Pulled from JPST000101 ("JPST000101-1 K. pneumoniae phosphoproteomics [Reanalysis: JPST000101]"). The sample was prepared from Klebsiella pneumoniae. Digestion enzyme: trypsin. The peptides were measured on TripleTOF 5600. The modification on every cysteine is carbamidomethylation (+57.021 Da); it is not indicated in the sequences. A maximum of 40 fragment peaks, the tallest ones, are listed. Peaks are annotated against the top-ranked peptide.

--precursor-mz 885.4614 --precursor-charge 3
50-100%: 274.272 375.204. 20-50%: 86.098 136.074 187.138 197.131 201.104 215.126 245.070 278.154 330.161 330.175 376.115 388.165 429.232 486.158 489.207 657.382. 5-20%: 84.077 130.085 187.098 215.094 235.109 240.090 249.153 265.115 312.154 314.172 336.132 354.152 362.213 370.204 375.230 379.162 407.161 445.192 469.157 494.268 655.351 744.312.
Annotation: y2 (278.154) | y3 (375.204) | b3 (330.161) | b4 (429.232) | y1-NH3 (130.085) | b2-H2O (197.131) | b3-H2O (312.154) | int(DVV) (314.172) | int(MDE) (376.115) | int(QQM) (388.165) | imm L/I (86.098) | imm Y (136.074)
Leading candidate: TLDVVYIGDYAVIQQMDELIPMK 0.60; none of these 0.40
Measured neutral mass: 2653.362 Da